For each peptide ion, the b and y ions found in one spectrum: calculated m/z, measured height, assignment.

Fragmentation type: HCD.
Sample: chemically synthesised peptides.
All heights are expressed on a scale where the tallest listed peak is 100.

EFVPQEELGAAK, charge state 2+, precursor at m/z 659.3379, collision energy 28
m/z=147.113 intensity=5 assignment=y1; m/z=218.150 intensity=1 assignment=y2; m/z=277.118 intensity=47 assignment=b2; m/z=346.208 intensity=3 assignment=y4; m/z=376.187 intensity=8 assignment=b3
m/z=459.293 intensity=1 assignment=y5; m/z=471.748 intensity=100 assignment=y9 2+; m/z=521.282 intensity=11 assignment=y10 2+; m/z=588.335 intensity=1 assignment=y6; m/z=717.378 intensity=6 assignment=y7
m/z=845.436 intensity=5 assignment=y8; m/z=942.489 intensity=78 assignment=y9; m/z=1041.557 intensity=4 assignment=y10

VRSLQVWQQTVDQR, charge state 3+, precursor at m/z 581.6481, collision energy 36
m/z=175.119 intensity=20 assignment=y1; m/z=292.679 intensity=7 assignment=b5 2+; m/z=303.178 intensity=100 assignment=y2; m/z=343.209 intensity=2 assignment=b3; m/z=418.204 intensity=17 assignment=y3
m/z=435.253 intensity=12 assignment=b7 2+; m/z=456.293 intensity=13 assignment=b4; m/z=517.273 intensity=11 assignment=y4; m/z=584.352 intensity=57 assignment=b5; m/z=618.321 intensity=40 assignment=y5
m/z=683.420 intensity=74 assignment=b6; m/z=746.379 intensity=32 assignment=y6; m/z=869.499 intensity=22 assignment=b7; m/z=874.438 intensity=27 assignment=y7; m/z=997.558 intensity=8 assignment=b8
m/z=1060.517 intensity=9 assignment=y8

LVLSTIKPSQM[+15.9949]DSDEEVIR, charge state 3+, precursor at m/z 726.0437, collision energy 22
m/z=175.119 intensity=2 assignment=y1; m/z=213.160 intensity=68 assignment=b2; m/z=288.203 intensity=5 assignment=y2; m/z=326.244 intensity=14 assignment=b3; m/z=387.271 intensity=2 assignment=y3
m/z=413.276 intensity=5 assignment=b4; m/z=514.324 intensity=2 assignment=b5; m/z=516.314 intensity=2 assignment=y4; m/z=555.243 intensity=2 assignment=y9 2+; m/z=627.408 intensity=2 assignment=b6
m/z=645.357 intensity=3 assignment=y5; m/z=708.874 intensity=1 assignment=b13 2+; m/z=711.314 intensity=10 assignment=y12 2+; m/z=755.503 intensity=1 assignment=b7; m/z=760.384 intensity=3 assignment=y6
m/z=775.362 intensity=14 assignment=y13 2+; m/z=831.904 intensity=17 assignment=y14 2+; m/z=847.416 intensity=5 assignment=y7; m/z=882.428 intensity=21 assignment=y15 2+; m/z=925.944 intensity=56 assignment=y16 2+
m/z=944.964 intensity=2 assignment=b17 2+; m/z=962.443 intensity=4 assignment=y8; m/z=982.486 intensity=100 assignment=y17 2+; m/z=1032.020 intensity=3 assignment=y18 2+; m/z=1109.478 intensity=2 assignment=y9
m/z=1421.621 intensity=4 assignment=y12

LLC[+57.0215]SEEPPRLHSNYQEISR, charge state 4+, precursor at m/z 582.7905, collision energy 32
m/z=175.119 intensity=4 assignment=y1; m/z=227.175 intensity=14 assignment=b2; m/z=262.151 intensity=3 assignment=y2; m/z=375.235 intensity=8 assignment=y3; m/z=387.206 intensity=3 assignment=b3
m/z=398.203 intensity=1 assignment=y6 2+; m/z=474.238 intensity=1 assignment=b4; m/z=498.741 intensity=1 assignment=y8 2+; m/z=500.595 intensity=1 assignment=y12 3+; m/z=504.278 intensity=15 assignment=y4
m/z=532.946 intensity=14 assignment=y13 3+; m/z=567.270 intensity=2 assignment=y9 2+; m/z=575.960 intensity=1 assignment=y14 3+; m/z=618.975 intensity=1 assignment=y15 3+; m/z=623.812 intensity=1 assignment=y10 2+
m/z=632.336 intensity=12 assignment=y5; m/z=647.985 intensity=7 assignment=y16 3+; m/z=701.329 intensity=18 assignment=y17 3+; m/z=701.863 intensity=2 assignment=y11 2+; m/z=732.323 intensity=1 assignment=b6
m/z=739.024 intensity=2 assignment=y18 3+; m/z=750.389 intensity=11 assignment=y12 2+; m/z=767.378 intensity=1 assignment=b13 2+; m/z=795.400 intensity=8 assignment=y6; m/z=798.916 intensity=100 assignment=y13 2+
m/z=863.437 intensity=20 assignment=y14 2+; m/z=909.442 intensity=5 assignment=y7; m/z=927.958 intensity=23 assignment=y15 2+; m/z=971.474 intensity=28 assignment=y16 2+; m/z=977.460 intensity=1 assignment=b16 2+
m/z=996.474 intensity=7 assignment=y8; m/z=1051.490 intensity=3 assignment=y17 2+; m/z=1082.530 intensity=1 assignment=b9; m/z=1133.533 intensity=1 assignment=y9; m/z=1246.617 intensity=1 assignment=y10

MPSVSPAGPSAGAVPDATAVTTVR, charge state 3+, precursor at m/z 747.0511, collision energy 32
m/z=175.119 intensity=5 assignment=y1; m/z=274.187 intensity=2 assignment=y2; m/z=316.133 intensity=21 assignment=b3; m/z=375.235 intensity=2 assignment=y3; m/z=415.201 intensity=2 assignment=b4
m/z=502.233 intensity=5 assignment=b5; m/z=515.780 intensity=25 assignment=y10 2+; m/z=575.351 intensity=13 assignment=y5; m/z=646.388 intensity=14 assignment=y6; m/z=670.323 intensity=8 assignment=b7
m/z=708.378 intensity=4 assignment=y15 2+; m/z=727.344 intensity=12 assignment=b8; m/z=818.473 intensity=20 assignment=y8; m/z=911.429 intensity=5 assignment=b10; m/z=933.500 intensity=13 assignment=y9
m/z=982.466 intensity=2 assignment=b11; m/z=1030.553 intensity=100 assignment=y10; m/z=1039.488 intensity=14 assignment=b12; m/z=1110.525 intensity=26 assignment=b13; m/z=1129.621 intensity=3 assignment=y11
m/z=1209.593 intensity=9 assignment=b14

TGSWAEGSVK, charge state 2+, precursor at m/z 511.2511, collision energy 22
m/z=147.113 intensity=24 assignment=y1; m/z=159.076 intensity=59 assignment=b2; m/z=246.108 intensity=30 assignment=b3; m/z=388.701 intensity=10 assignment=y7 2+; m/z=390.235 intensity=20 assignment=y4
m/z=432.217 intensity=38 assignment=y8 2+; m/z=460.727 intensity=8 assignment=y9 2+; m/z=503.225 intensity=14 assignment=b5; m/z=519.277 intensity=31 assignment=y5; m/z=590.314 intensity=100 assignment=y6
m/z=776.394 intensity=62 assignment=y7; m/z=863.426 intensity=60 assignment=y8; m/z=920.447 intensity=17 assignment=y9

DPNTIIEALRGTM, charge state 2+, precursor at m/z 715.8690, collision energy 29
m/z=150.058 intensity=4 assignment=y1; m/z=213.087 intensity=7 assignment=b2; m/z=251.106 intensity=2 assignment=y2; m/z=308.127 intensity=2 assignment=y3; m/z=327.130 intensity=7 assignment=b3
m/z=428.178 intensity=40 assignment=b4; m/z=445.742 intensity=1 assignment=y8 2+; m/z=464.229 intensity=11 assignment=y4; m/z=502.284 intensity=1 assignment=y9 2+; m/z=541.262 intensity=24 assignment=b5
m/z=552.808 intensity=1 assignment=y10 2+; m/z=562.309 intensity=3 assignment=b10 2+; m/z=577.313 intensity=10 assignment=y5; m/z=590.820 intensity=1 assignment=b11 2+; m/z=609.829 intensity=1 assignment=y11 2+
m/z=641.344 intensity=5 assignment=b12 2+; m/z=648.350 intensity=20 assignment=y6; m/z=654.346 intensity=11 assignment=b6; m/z=658.356 intensity=7 assignment=y12 2+; m/z=777.392 intensity=44 assignment=y7
m/z=783.388 intensity=5 assignment=b7; m/z=854.425 intensity=3 assignment=b8; m/z=890.476 intensity=100 assignment=y8; m/z=967.509 intensity=2 assignment=b9; m/z=1003.560 intensity=34 assignment=y9
m/z=1104.608 intensity=14 assignment=y10; m/z=1123.611 intensity=3 assignment=b10; m/z=1180.632 intensity=1 assignment=b11; m/z=1218.651 intensity=6 assignment=y11

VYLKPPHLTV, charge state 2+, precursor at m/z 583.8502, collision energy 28
m/z=110.071 intensity=3 assignment=imm H; m/z=118.086 intensity=2 assignment=y1; m/z=219.134 intensity=13 assignment=y2; m/z=263.139 intensity=65 assignment=b2; m/z=332.218 intensity=3 assignment=y3
m/z=376.223 intensity=12 assignment=b3; m/z=396.242 intensity=3 assignment=y7 2+; m/z=418.245 intensity=34 assignment=b7 2+; m/z=452.784 intensity=6 assignment=y8 2+; m/z=469.277 intensity=5 assignment=y4
m/z=474.787 intensity=14 assignment=b8 2+; m/z=504.318 intensity=1 assignment=b4; m/z=525.311 intensity=18 assignment=b9 2+; m/z=534.316 intensity=16 assignment=y9 2+; m/z=566.330 intensity=6 assignment=y5
m/z=601.371 intensity=2 assignment=b5; m/z=663.382 intensity=100 assignment=y6; m/z=698.424 intensity=1 assignment=b6; m/z=791.477 intensity=30 assignment=y7; m/z=835.482 intensity=17 assignment=b7
m/z=904.561 intensity=43 assignment=y8; m/z=948.567 intensity=7 assignment=b8; m/z=1067.625 intensity=10 assignment=y9

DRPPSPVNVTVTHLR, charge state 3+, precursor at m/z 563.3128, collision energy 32
m/z=175.119 intensity=10 assignment=y1; m/z=213.135 intensity=3 assignment=y3 2+; m/z=233.624 intensity=1 assignment=b4 2+; m/z=263.658 intensity=8 assignment=y4 2+; m/z=272.135 intensity=10 assignment=b2
m/z=277.140 intensity=4 assignment=b5 2+; m/z=288.203 intensity=7 assignment=y2; m/z=313.193 intensity=7 assignment=y5 2+; m/z=325.666 intensity=37 assignment=b6 2+; m/z=363.716 intensity=15 assignment=y6 2+
m/z=369.188 intensity=2 assignment=b3; m/z=375.201 intensity=18 assignment=b7 2+; m/z=413.251 intensity=6 assignment=y7 2+; m/z=425.262 intensity=15 assignment=y3; m/z=432.222 intensity=27 assignment=b8 2+
m/z=470.272 intensity=6 assignment=y8 2+; m/z=481.756 intensity=15 assignment=b9 2+; m/z=526.310 intensity=57 assignment=y4; m/z=532.280 intensity=9 assignment=b10 2+; m/z=553.273 intensity=75 assignment=b5
m/z=568.333 intensity=4 assignment=y10 2+; m/z=581.814 intensity=1 assignment=b11 2+; m/z=611.849 intensity=1 assignment=y11 2+; m/z=625.378 intensity=54 assignment=y5; m/z=632.338 intensity=1 assignment=b12 2+
m/z=650.326 intensity=1 assignment=b6; m/z=660.375 intensity=1 assignment=y12 2+; m/z=700.868 intensity=2 assignment=b13 2+; m/z=708.902 intensity=9 assignment=y13 2+; m/z=726.426 intensity=100 assignment=y6
m/z=749.394 intensity=34 assignment=b7; m/z=757.410 intensity=1 assignment=b14 2+; m/z=825.494 intensity=21 assignment=y7; m/z=863.437 intensity=49 assignment=b8; m/z=939.537 intensity=38 assignment=y8
m/z=962.505 intensity=7 assignment=b9; m/z=1038.605 intensity=3 assignment=y9; m/z=1063.553 intensity=3 assignment=b10; m/z=1135.658 intensity=1 assignment=y10; m/z=1162.621 intensity=1 assignment=b11
m/z=1263.669 intensity=1 assignment=b12